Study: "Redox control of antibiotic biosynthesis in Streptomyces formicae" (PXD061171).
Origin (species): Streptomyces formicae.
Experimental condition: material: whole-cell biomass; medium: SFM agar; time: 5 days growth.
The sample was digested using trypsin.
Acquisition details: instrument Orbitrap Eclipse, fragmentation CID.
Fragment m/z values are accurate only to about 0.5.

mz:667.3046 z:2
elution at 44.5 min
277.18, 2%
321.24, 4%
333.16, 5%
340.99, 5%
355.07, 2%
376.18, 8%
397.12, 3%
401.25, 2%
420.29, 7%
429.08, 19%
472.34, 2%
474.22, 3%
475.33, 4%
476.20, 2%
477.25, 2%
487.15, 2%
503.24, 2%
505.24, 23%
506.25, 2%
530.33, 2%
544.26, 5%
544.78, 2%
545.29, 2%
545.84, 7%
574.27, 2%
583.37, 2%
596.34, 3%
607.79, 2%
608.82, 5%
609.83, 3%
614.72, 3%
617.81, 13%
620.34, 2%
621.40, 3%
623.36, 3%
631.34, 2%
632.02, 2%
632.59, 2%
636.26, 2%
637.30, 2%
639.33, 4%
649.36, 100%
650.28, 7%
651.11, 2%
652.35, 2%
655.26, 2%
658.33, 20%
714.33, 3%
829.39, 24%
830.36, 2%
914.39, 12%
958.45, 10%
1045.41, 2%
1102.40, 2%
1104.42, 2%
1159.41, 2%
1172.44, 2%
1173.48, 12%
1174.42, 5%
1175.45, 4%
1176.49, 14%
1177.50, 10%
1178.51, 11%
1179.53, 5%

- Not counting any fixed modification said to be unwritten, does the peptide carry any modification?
  Yes, it carries a TMTpro tag on the N-terminus.

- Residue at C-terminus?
  Arginine (R)

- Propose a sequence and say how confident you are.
  [TMTpro]-DYMDESGGR
How sure: secure

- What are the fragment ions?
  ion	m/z
b1	420.29
y5	505.24
y5 M+1	506.25
y6	620.34
precursor-H2O++	658.33
b3	714.33
b4	829.39
b4 M+1	830.36
y8	914.39
b5	958.45
b7	1102.40

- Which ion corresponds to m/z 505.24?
  It is y5 at m/z 505.24: the last 5 residues (ESGGR), charge 1+.

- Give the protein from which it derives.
  Inosine-5'-monophosphate dehydrogenase (KY5_4859, A0A291QED8), residues 263 to 271 (not unique: other genes encoding it, 1).

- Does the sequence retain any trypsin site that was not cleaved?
  None present.

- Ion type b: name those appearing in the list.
  b1, b3, b4, b5 and b7.